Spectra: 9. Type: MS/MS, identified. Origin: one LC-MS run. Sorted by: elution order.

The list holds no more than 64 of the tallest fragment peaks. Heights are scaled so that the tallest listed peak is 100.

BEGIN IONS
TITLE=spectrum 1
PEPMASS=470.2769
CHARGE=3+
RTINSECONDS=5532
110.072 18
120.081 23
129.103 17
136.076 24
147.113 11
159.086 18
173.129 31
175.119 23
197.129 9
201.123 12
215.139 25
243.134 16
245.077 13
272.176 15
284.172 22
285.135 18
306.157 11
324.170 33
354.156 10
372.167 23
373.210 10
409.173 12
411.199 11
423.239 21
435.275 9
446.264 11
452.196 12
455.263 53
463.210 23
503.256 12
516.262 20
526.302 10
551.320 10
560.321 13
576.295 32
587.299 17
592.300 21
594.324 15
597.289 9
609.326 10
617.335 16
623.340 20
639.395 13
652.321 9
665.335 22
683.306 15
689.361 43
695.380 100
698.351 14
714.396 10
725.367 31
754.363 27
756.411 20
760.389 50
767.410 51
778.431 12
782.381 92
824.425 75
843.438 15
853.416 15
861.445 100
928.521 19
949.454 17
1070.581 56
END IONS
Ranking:
1. LPKPLVNALC[Carbamidomethyl]QR: 0.90
Backbone bonds with an ion: 5 of 11
Peak identities: y1 175.119; y5^2 324.170; y3 463.210; y4 576.295; y9 1070.581

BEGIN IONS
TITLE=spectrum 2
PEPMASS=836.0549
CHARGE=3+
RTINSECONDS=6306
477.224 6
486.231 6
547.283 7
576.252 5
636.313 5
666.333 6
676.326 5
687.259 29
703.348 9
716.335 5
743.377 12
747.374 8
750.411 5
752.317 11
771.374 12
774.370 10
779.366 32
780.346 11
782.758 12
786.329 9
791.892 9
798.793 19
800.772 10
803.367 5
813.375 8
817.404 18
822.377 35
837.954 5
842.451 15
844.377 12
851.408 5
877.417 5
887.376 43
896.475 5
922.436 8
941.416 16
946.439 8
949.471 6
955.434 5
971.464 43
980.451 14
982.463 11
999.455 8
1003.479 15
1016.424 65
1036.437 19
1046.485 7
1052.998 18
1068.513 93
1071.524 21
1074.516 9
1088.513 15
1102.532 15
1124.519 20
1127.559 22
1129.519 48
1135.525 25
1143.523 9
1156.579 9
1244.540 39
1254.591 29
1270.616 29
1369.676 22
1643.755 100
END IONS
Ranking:
1. VC[Carbamidomethyl]AAFDAKPYEWPHSAEEAATR: 0.90
Backbone bonds with an ion: 9 of 21
Peak identities: y9-H2O^2 477.224; y9^2 486.231; y5 547.283; int PYEW 576.252; y6 676.326; y7 747.374; y14-H2O^2 813.375; y14^2 822.377; y15-H2O^2 877.417; y9 971.464; b17^2 980.451; b18-NH3^2 1036.437; y18^2 1052.998; y10 1068.513; y19^2 1088.513; y11 1254.591; y14 1643.755

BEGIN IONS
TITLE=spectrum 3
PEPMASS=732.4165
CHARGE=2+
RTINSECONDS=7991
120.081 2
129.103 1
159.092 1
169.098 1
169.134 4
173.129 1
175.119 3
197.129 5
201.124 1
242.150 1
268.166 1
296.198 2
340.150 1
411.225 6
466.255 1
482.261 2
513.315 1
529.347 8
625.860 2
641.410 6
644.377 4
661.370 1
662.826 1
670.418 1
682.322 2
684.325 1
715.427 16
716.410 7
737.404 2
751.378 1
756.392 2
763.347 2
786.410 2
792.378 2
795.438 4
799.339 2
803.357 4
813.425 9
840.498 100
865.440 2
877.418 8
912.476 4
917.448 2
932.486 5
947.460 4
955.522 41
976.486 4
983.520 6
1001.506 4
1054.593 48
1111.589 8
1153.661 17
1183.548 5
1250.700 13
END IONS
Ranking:
1. AAAPVVDPVDAVALR: 0.99
Backbone bonds with an ion: 8 of 14
Peak identities: int AP 169.098; int PV-CO 169.134; y1 175.119; int PV 197.129; int AVA 242.150; int APV 268.166; int PVV 296.198; int PVVD 411.225; int PVDAV 482.261; y5 529.347; y12^2 625.860; y6 644.377; y8 840.498; y9 955.522; y10 1054.593; y11 1153.661

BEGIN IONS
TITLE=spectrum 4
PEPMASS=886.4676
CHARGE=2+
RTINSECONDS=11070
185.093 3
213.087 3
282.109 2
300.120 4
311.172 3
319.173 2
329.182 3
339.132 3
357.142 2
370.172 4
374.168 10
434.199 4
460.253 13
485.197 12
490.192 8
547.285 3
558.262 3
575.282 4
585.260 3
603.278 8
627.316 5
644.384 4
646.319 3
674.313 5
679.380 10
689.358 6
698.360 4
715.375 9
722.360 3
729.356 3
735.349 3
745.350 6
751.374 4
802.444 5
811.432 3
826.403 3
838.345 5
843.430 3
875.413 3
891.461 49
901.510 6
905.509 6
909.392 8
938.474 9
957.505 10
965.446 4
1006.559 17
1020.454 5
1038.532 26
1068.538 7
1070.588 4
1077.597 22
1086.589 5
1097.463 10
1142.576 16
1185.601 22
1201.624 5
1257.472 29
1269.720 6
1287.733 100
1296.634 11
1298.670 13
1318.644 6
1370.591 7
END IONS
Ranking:
1. DPSGQPLATFNAIELAK: 0.90
Backbone bonds with an ion: 7 of 16
Peak identities: a2 185.093; b2 213.087; b3-H2O 282.109; b3 300.120; b4-H2O 339.132; b4 357.142; int PSGQ 370.172; b5 485.197; y8 905.509; y9 1006.559; y10 1077.597; y12-H2O 1269.720; y12 1287.733

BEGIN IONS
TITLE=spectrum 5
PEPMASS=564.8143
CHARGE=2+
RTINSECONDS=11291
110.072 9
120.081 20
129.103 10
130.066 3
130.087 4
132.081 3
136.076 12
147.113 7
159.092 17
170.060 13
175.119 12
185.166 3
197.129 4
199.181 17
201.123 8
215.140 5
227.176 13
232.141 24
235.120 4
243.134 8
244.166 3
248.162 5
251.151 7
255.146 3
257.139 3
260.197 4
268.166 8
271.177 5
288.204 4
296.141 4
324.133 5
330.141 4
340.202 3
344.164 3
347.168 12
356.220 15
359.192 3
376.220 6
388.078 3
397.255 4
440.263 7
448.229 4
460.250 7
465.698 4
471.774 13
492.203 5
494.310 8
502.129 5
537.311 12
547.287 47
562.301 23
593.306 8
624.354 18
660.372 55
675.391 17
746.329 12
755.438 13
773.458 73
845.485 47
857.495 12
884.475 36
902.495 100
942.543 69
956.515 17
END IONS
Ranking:
1. WPGLLWQTK: 0.99
Backbone bonds with an ion: 7 of 8
Peak identities: y1-H2O 129.103; y1-NH3 130.087; y1 147.113; imm. W 159.092; y2 248.162; int PGL 268.166; y3-NH3 359.192; y3 376.220; y8^2 471.774; y4 562.301; y5 675.391; y7 845.485; y8 942.543

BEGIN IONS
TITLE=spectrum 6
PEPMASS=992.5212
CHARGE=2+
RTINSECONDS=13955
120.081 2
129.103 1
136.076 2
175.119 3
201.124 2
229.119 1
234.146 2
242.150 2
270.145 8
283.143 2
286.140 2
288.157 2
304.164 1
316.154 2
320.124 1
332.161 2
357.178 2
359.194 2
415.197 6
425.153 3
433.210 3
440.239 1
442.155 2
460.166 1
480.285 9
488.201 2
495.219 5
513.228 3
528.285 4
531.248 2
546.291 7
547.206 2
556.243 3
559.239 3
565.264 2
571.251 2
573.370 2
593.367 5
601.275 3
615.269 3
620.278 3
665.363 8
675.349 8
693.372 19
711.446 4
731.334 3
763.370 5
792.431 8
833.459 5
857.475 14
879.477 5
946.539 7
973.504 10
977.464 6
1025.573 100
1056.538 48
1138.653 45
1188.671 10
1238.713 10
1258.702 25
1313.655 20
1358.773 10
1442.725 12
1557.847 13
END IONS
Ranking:
1. SSIAGDSEVLPAYTLFVSK: 0.99
Backbone bonds with an ion: 10 of 18
Peak identities: imm. F 120.081; y1-H2O 129.103; imm. Y 136.076; int SI 201.124; int EV 229.119; y2 234.146; int IAG 242.150; b3-H2O 270.145; b3 288.157; int SEV 316.154; int PAY 332.161; int IAGD 357.178; b4 359.194; int PAYT 433.210; y4 480.285; b6-H2O 513.228; b6 531.248; int PAYTL 546.291; y5 593.367; y7 857.475; y9 1025.573; b11 1056.538; y10 1138.653

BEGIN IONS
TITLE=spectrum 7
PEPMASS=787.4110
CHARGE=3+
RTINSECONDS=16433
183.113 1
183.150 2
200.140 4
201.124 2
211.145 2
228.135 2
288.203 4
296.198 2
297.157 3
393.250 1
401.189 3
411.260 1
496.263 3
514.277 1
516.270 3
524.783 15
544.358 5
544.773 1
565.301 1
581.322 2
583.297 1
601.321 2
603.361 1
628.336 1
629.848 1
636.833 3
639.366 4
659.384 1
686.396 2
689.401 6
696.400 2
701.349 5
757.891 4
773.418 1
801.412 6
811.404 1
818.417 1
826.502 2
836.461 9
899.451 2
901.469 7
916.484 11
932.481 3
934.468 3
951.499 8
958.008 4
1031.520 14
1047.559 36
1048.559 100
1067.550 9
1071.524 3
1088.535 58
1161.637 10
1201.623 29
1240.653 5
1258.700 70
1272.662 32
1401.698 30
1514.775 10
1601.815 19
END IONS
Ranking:
1. NLSMLSLSLEALGDEQDKLQR: 0.99
Backbone bonds with an ion: 13 of 20
Peak identities: int LS-H2O 183.113; a2 200.140; int LS 201.124; b2 228.135; b3-H2O 297.157; y4 544.358; y9^2 544.773; y10^2 601.321; y11^2 636.833; y5 659.384; y12^2 701.349; y13^2 757.891; y14^2 801.412; y7-NH3 899.451; y16^2 901.469; y7 916.484; y17^2 958.008; y8 1031.520; b10-NH3 1071.524; y9 1088.535; y10 1201.623; y12 1401.698; y13 1514.775; y14 1601.815

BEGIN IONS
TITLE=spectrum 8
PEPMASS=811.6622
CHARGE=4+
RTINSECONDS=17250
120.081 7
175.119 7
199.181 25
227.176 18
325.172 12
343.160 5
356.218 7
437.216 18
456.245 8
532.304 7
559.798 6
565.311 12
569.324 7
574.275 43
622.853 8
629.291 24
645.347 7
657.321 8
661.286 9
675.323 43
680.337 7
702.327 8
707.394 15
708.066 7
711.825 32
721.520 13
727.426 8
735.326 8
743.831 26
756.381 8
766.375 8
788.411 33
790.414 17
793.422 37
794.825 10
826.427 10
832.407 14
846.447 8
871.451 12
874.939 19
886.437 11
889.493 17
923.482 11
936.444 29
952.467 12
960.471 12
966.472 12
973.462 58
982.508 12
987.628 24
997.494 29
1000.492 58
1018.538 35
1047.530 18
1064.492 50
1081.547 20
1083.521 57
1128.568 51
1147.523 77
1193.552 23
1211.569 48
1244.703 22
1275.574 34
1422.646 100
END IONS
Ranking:
1. LLEVNLLHSPQVAETIFQM[Oxidation]EM[Oxidation]LTHFDR: 0.90
Backbone bonds with an ion: 11 of 26
Peak identities: imm. F 120.081; y1 175.119; a2 199.181; b2 227.176; int EVN 343.160; b3 356.218; y3 437.216; int LEVN 456.245; b5 569.324; y4 574.275; b11^2 622.853; y5-H2O 657.321; y10-H2O^2 661.286; y5 675.323; y11-CH4SO^2 711.825; y11^2 743.831; y6 788.411; y8-CH4SO 1000.492; y8 1064.492; y19-H2O^2 1147.523; b11 1244.703; y10-CH4SO 1275.574; y11-CH4SO 1422.646

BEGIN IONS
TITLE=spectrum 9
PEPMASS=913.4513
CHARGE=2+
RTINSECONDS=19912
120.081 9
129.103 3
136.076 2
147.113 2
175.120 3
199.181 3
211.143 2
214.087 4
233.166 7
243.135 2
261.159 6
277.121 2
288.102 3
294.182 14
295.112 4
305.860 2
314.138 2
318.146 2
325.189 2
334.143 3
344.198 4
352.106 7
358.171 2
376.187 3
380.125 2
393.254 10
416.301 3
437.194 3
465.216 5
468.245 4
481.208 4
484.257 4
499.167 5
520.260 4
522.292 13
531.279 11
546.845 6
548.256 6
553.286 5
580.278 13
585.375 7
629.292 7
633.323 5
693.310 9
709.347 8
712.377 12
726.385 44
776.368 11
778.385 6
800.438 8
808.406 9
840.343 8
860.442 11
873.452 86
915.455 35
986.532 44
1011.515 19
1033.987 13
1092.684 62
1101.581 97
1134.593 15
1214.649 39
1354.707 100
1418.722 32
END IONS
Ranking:
1. IFM[Oxidation]GM[Oxidation]LDIFGFEVFK: 0.99
Backbone bonds with an ion: 12 of 14
Peak identities: imm. F 120.081; y1-H2O 129.103; y1 147.113; a2 233.166; b2 261.159; int FE 277.121; y2 294.182; int FM[Oxidation] 295.112; int GM[Oxidation]L 318.146; int GFE 334.143; b3-CH4SO 344.198; int DIF 376.187; y3 393.254; b4 465.216; int FGFE 481.208; int FM[Oxidation]GM[Oxidation] 499.167; y4 522.292; b5-CH4SO 548.256; y6-NH3 709.347; y6 726.385; b7-CH4SO 776.368; y7 873.452; y8 986.532; y9 1101.581; y10 1214.649; y12-CH4SO 1354.707; y12 1418.722

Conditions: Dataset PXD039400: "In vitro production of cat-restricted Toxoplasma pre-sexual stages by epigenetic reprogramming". The study's record names Homo sapiens and Toxoplasma gondii RH. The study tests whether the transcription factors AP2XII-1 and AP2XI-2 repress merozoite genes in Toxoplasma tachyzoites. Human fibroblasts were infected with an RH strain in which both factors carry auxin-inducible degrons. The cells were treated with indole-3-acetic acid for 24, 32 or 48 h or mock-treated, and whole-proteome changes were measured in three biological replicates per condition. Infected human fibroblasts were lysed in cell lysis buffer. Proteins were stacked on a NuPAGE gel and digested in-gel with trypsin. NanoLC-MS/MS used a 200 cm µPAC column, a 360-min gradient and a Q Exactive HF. Sample conditions: strain: RH AP2XII-1 mAID / AP2XI-2 mAID; material: infected human foreskin fibroblast cells; genotype: AP2XII-1 and AP2XI-2 conditional double knockdown (auxin-inducible degron); treatment: indole-3-acetic acid (AP2 depletion); time: 48 h; medium: DMEM with 10% fetal bovine serum. Digest: trypsin. Analysis was carried out on Q Exactive HF.